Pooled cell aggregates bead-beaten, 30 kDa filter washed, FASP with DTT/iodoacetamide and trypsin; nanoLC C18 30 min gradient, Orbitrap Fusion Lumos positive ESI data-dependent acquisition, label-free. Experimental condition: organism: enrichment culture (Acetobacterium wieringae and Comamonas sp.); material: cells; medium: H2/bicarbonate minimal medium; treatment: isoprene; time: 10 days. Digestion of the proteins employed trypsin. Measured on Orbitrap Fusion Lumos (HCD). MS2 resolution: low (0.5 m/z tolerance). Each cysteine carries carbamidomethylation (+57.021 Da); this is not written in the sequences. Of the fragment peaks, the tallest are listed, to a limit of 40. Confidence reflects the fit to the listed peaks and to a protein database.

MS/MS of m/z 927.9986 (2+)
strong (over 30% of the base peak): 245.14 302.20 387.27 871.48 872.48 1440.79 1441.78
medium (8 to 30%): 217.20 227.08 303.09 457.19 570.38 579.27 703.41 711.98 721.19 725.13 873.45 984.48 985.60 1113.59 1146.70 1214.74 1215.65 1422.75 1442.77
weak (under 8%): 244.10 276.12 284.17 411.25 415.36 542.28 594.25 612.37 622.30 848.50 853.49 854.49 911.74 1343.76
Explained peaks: y2 (276.12); y6 (703.41); y8 (871.48); y10 (1113.59); y11 (1214.74); y12 (1343.76); y13 (1440.79); y13(2+) (721.19); b2 (245.14); b3 (302.20); b4 (415.36); y8-NH3 (854.49); y13-H2O (1422.75); y13-H2O(2+) (711.98); b2-H2O (227.08); b3-H2O (284.17); a2 (217.20); a4 (387.27); b9 or y9 (984.48); y8 isotope (872.48); y11 isotope (1215.65); y13 isotope (1441.78)
Top hit: MIGIPETEIPALNLSEK 99%
Chemical formula: C82H139N19O27S; Error: +1.0 ppm; Matched intensity: 76%; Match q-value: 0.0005; Neutral mass: 1853.983 Da